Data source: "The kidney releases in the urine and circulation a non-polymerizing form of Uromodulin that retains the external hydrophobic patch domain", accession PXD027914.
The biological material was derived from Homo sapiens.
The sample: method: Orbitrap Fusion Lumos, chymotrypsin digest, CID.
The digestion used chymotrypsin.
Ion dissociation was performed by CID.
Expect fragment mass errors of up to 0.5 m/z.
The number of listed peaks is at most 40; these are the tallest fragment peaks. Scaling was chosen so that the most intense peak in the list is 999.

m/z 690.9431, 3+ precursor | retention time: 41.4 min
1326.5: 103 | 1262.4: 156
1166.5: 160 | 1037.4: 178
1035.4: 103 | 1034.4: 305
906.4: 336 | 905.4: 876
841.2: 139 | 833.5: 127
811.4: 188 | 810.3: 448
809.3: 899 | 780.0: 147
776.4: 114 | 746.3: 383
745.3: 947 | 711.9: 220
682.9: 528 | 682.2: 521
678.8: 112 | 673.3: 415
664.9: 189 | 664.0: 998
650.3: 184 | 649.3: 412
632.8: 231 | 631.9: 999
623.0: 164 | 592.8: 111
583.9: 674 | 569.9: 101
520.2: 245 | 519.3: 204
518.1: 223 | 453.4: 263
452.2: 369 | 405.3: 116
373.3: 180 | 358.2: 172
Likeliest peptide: RN(+0.98)ETFC(+57.02)PMEC(+57.02)PQNSHY, probability 0.95
Mods: deamidation on N2, carbamidomethylation on C6 and carbamidomethylation on C10
Elemental formula: C85H123N25O30S3
Calculated monoisotopic mass: 2069.8030 Da
Share of listed intensity explained: 70%
Cleavages seen: 7 of 15
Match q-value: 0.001
Source protein: IgGFc-binding protein (FCGBP, Q9Y6R7)
Organism: Homo sapiens
Residues the ladder does not order: R1-F5, P7-M8, P11-Q12, S14-Y16
Explained peaks: 631.9 [y10++]; 664.0 [b10++]; 745.3 [y6]; 809.3 [b6]; 905.4 [y7]; 583.9 [b9++]; 810.3 [b6 iso1]; 649.3 [b5]; 746.3 [y6 iso1]; 1034.4 [y8]; 520.2 [y4]; 518.1 [y8++]; 711.9 [y11++]; 650.3 [b5 iso1]; 373.3 [y6++ or a3]; 1037.4 [b8]; 623.0 [y10-H2O++]; 1166.5 [b9]; 1262.4 [y10]; 833.5 [b13++]; 405.3 [b6++]; 776.4 [b12++ or y12-H2O++]; 1035.4 [y8 iso1]; 1326.5 [b10]